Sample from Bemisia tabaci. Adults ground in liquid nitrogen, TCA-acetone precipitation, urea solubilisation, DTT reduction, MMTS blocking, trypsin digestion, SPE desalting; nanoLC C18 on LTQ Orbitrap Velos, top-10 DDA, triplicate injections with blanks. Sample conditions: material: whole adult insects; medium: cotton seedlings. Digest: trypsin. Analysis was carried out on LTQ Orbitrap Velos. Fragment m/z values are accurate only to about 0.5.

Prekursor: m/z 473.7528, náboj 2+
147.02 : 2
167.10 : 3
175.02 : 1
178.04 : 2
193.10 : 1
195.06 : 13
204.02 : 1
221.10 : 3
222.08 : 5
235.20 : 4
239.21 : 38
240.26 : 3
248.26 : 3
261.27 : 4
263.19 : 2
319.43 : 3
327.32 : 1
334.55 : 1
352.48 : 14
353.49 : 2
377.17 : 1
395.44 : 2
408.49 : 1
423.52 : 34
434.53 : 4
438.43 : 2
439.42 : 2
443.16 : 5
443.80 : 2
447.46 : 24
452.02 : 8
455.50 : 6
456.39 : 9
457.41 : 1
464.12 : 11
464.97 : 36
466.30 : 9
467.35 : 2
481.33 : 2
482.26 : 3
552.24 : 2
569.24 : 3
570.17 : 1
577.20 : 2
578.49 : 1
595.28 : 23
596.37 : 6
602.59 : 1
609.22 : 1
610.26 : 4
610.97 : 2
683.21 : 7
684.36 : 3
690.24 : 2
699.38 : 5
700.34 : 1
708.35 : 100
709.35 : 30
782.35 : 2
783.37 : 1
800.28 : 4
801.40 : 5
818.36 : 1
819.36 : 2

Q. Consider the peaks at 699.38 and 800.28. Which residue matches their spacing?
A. Gap of 100.90 observed, consistent with residue mass 101.05 for threonine (T).

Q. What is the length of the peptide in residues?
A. A total of 8 residues.

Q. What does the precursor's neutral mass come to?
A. Neutral mass: 945.491 Da; formula: (m/z − 1.00728) × 2.

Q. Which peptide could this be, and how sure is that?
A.
1. THLEAFTK, probability 99%

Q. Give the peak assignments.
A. 248.26 (y_2); 395.44 (y_3); 466.30 (y_4); 595.28 (y_5); 708.35 (y_6); 423.52 (y_7++); 239.21 (b_2); 352.48 (b_3); 481.33 (b_4); 552.24 (b_5); 699.38 (b_6); 800.28 (b_7); 221.10 (b_2-H2O); 464.97 (p-H2O++); 353.49 (b_3 isotope); 467.35 (y_4 isotope); 596.37 (y_5 isotope); 700.34 (b_6 isotope); 709.35 (y_6 isotope)

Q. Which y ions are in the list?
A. y2, y3, y4, y5, y6 and y7.

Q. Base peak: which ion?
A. It is y_6 at m/z 708.35: the last 6 residues (LEAFTK), charge 1+.

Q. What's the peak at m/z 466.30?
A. m/z 466.30 is due to y_4, that is, the last 4 residues (AFTK), charge 1+.

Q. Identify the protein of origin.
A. Dihydrolipoyllysine-residue succinyltransferase component of 2-oxoglutarate dehydrogenase complex, mitochondrial (BEMITA_LOCUS12529, A0A9P0AL54), residues 290 to 297.